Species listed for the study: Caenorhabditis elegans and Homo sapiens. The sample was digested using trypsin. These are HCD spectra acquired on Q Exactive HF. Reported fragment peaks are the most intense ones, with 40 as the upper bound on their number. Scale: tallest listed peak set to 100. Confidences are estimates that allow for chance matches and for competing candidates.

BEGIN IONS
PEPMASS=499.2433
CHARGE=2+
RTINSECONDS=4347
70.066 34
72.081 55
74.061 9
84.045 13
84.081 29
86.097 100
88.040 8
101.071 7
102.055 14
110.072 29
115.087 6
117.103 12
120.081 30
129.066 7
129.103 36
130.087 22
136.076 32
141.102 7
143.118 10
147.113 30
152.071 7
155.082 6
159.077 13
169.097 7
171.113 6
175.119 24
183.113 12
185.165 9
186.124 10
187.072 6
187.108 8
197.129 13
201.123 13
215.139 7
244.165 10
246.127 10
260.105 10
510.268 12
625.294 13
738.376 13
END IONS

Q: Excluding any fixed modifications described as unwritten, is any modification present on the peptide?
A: Yes, modified as follows: carbamidomethylation on C2.

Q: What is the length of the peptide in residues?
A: Residue count: 8.

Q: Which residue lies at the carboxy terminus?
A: Arginine, symbol R.

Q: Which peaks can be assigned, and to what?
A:
immonium V 72.081
immonium T 74.061
immonium L/I 86.097
immonium D 88.040
immonium F 120.081
y1 175.119
b2 260.105
y4 510.268
y5 625.294
y6 738.376

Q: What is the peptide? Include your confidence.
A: VC(cam)IDTSFR
Chance of being right: 98%
Other candidates: none